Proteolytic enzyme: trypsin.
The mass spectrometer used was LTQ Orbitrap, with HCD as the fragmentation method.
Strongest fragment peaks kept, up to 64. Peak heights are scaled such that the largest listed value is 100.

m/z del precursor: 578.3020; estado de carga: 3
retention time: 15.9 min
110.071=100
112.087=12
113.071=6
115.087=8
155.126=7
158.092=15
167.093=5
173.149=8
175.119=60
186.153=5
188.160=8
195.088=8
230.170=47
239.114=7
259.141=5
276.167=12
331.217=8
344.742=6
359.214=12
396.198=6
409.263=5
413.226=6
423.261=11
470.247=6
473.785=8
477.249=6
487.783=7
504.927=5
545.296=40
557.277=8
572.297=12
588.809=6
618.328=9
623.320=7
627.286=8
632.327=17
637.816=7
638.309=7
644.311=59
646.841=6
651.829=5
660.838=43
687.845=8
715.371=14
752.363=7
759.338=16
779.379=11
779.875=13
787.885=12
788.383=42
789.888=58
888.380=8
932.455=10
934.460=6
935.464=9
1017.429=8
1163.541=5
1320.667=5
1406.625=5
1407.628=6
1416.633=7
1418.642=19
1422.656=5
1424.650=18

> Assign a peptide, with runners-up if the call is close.
[+229.1629]-EK[+229.1629]EEDSSGHTR
Confidence in the match: 0.99
Competing matches: none in contention

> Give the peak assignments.
175.12,y1
276.17,y2
413.23,y3
470.25,y4
557.28,y5
644.31,y6
759.34,y7
888.38,y8
1017.43,y9
687.85,y10(2+)
359.21,b1
423.26,b3(2+)
487.78,b4(2+)
545.30,b5(2+)
588.81,b6(2+)
632.33,b7(2+)
1320.67,b8
660.84,b8(2+)
158.09,y1-NH3
259.14,y2-NH3
396.20,y3-NH3
627.29,y6-NH3
623.32,b7-H2O(2+)
651.83,b8-H2O(2+)
331.22,a1
572.30,precursor-H2O(3+)
167.09,internal-GH-CO
195.09,internal-GH
239.11,internal-HT
110.07,imm(H)
112.09,imm(R-NH3)
230.17,intact tag

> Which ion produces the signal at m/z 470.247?
That peak, m/z 470.247, is y4: the last 4 residues (GHTR), charge 1+.